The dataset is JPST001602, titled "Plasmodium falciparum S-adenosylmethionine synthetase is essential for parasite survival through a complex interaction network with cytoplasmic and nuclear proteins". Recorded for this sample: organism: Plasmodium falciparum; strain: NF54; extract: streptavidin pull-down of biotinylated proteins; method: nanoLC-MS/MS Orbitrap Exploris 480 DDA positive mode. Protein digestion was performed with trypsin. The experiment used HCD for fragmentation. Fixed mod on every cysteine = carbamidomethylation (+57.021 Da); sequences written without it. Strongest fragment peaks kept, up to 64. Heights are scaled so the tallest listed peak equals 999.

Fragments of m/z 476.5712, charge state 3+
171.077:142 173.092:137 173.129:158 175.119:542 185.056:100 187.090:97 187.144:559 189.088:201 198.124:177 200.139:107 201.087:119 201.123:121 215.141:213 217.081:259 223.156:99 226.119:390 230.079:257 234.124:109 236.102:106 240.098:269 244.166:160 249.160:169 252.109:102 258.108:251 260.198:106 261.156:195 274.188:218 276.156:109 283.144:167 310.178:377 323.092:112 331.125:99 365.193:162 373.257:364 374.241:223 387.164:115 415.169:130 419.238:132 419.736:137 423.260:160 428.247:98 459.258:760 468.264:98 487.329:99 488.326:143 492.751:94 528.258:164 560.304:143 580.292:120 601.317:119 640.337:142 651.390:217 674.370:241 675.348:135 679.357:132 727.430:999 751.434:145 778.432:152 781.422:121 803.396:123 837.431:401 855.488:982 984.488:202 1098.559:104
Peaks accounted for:
mz,ion
310.178,y2
423.260,y3
674.370,y5
837.431,y6
984.488,y7
492.751,y7++
1098.559,y8
215.141,b2
187.144,a2
Call: ITDNFYNHIYK (0.99)
Calculated mass: 1426.6881 Da; Bond coverage: 7 of 10; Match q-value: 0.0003; Precursor neutral mass: 1426.692 Da